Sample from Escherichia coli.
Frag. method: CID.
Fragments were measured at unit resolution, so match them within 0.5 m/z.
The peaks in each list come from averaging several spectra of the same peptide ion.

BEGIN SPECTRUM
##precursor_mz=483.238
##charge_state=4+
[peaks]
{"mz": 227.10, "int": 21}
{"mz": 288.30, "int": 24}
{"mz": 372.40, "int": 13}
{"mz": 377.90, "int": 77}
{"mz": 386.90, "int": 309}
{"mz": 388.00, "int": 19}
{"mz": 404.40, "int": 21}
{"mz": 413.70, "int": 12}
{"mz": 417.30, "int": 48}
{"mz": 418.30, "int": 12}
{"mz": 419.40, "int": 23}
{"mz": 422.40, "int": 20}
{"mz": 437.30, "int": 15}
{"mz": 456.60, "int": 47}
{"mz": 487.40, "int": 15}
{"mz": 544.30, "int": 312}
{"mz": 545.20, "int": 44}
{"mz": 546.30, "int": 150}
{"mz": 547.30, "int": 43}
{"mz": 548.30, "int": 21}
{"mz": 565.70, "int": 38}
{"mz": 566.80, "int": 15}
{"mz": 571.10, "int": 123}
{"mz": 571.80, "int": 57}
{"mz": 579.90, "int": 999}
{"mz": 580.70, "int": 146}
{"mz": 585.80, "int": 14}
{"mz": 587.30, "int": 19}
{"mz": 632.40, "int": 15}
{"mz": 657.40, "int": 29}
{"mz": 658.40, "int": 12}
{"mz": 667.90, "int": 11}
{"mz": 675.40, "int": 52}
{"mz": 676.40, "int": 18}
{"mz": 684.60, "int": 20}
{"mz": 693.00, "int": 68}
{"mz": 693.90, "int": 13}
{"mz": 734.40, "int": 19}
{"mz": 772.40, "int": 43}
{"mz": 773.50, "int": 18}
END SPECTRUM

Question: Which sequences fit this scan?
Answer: HDIEHIDLNAPEEEIR
ID confidence: 99%
Also possible: none

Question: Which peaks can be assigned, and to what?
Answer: {"288.30": "y2", "417.30": "y3", "546.30": "y4", "675.40": "y5", "772.40": "y6", "544.30": "b9++", "579.90": "b10++", "693.00": "b12++", "657.40": "y5-H2O", "571.10": "b10-H2O++", "386.90": "y6++ or b10+++", "418.30": "y3 13C", "547.30": "y4 13C", "658.40": "y5-H2O 13C", "676.40": "y5 13C", "773.50": "y6 13C"}

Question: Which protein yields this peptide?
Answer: UPF0053 protein YegH (yegH, P76389), residues 310 to 325.